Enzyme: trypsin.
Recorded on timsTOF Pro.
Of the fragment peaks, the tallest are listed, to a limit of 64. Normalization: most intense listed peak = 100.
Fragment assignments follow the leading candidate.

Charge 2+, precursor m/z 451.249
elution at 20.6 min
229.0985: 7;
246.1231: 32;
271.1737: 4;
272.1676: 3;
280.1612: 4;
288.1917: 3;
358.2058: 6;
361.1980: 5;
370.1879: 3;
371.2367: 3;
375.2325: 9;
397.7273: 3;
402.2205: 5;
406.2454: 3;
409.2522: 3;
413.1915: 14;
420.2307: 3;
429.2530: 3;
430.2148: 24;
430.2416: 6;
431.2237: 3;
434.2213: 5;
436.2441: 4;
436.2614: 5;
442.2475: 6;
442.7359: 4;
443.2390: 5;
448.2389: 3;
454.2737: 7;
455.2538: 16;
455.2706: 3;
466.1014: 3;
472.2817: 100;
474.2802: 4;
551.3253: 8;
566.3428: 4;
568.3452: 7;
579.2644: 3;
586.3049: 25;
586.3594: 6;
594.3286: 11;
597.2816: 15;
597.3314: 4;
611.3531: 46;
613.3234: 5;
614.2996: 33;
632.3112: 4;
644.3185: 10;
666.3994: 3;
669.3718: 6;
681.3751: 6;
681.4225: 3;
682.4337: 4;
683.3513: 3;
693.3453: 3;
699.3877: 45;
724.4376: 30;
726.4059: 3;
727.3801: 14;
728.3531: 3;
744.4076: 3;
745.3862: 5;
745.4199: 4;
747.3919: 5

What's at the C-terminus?
R = arginine.

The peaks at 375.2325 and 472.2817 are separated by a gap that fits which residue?
Measured gap 97.0492 versus residue mass 97.0528: a match to proline (P).

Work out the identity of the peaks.
375.2325 = y3, 472.2817 = y4, 371.2367 = y6(2+), 430.2148 = b3, 614.2996 = b5, 727.3801 = b6, 271.1737 = y2-NH3, 358.2058 = y3-NH3, 454.2737 = y4-H2O, 455.2538 = y4-NH3, 611.3531 = y5-NH3, 724.4376 = y6-NH3, 413.1915 = b3-NH3, 597.2816 = b5-NH3, 246.1231 = a2, 402.2205 = a3, 586.3049 = a5, 699.3877 = a6, 442.2475 = precursor-H2O(2+), 442.7359 = precursor-NH3(2+)

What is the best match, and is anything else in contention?
1. C[Carbamidomethyl]LRPSLR: 0.99